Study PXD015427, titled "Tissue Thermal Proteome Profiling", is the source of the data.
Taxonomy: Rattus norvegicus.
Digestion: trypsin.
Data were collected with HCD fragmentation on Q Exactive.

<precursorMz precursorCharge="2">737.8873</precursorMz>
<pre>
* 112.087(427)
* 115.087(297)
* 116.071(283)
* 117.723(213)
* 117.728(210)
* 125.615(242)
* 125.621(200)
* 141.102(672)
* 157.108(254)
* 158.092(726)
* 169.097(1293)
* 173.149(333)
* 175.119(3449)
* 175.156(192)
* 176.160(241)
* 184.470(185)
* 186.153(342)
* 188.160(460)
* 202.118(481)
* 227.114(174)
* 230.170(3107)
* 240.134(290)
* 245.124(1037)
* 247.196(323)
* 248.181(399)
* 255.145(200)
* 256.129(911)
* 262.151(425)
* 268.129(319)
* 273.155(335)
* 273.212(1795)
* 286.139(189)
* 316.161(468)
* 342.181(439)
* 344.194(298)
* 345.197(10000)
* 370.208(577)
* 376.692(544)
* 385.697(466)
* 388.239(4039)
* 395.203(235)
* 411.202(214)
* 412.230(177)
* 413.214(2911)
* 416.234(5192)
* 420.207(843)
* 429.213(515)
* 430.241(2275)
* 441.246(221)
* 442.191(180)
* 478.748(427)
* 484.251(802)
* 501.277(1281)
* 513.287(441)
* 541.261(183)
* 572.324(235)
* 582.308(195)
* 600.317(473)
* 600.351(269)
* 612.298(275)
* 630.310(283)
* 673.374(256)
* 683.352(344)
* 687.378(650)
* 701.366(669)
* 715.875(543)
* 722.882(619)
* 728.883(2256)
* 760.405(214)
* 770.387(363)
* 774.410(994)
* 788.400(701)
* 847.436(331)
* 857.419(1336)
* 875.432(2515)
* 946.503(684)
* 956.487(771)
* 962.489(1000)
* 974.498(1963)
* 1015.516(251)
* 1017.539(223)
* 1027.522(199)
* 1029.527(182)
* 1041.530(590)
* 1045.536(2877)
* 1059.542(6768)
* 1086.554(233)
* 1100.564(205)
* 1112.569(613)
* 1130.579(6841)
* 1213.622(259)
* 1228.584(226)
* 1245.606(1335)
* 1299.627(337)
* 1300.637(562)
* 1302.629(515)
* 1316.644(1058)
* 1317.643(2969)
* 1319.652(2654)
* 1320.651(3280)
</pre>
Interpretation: (tmt)-DAPSTSSVAPASR
Est. probability: 99%
Modifications: a TMT 6/10/11-plex tag on the N-terminus
Calculated monoisotopic mass: 1473.7626 Da
Bond coverage: 11 of 12
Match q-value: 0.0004
Species: Rattus norvegicus
Observed mass: 1473.760 Da
Order not fixed by the main ion series: P10-A11
Fragment matches:
112.087 imm. R-NH3
141.102 int(AP-CO)
157.108 y1-H2O+
158.092 y1-NH3+
169.097 int(AP)
175.119 y1+
230.170 cleaved tag
240.134 int(APA)
245.124 y2-NH3+
256.129 int(APS)
262.151 y2+
268.129 int(PST-H2O)
286.139 int(PST)
316.161 y3-NH3+
344.194 y7++
345.197 b1+
388.239 a2+
412.230 y4-H2O+
413.214 y4-NH3+
416.234 b2+
430.241 y4+
484.251 y5-NH3+
501.277 y5+
513.287 b3+
572.324 a4+
582.308 b4-H2O+
600.317 b4+
600.351 y6+
673.374 a5+
683.352 b5-H2O+
687.378 y7+
701.366 b5+
728.883 prec-H2O++
760.405 a6+
770.387 b6-H2O+
774.410 y8+
788.400 b6+
847.436 a7+
857.419 b7-H2O+
875.432 b7+
946.503 a8+
956.487 b8-H2O+
962.489 y10+
974.498 b8+
1017.539 a9+
1027.522 b9-H2O+
1041.530 y11-H2O+
1045.536 b9+
1059.542 y11+
1112.569 y12-H2O+
1130.579 y12+
1213.622 b11+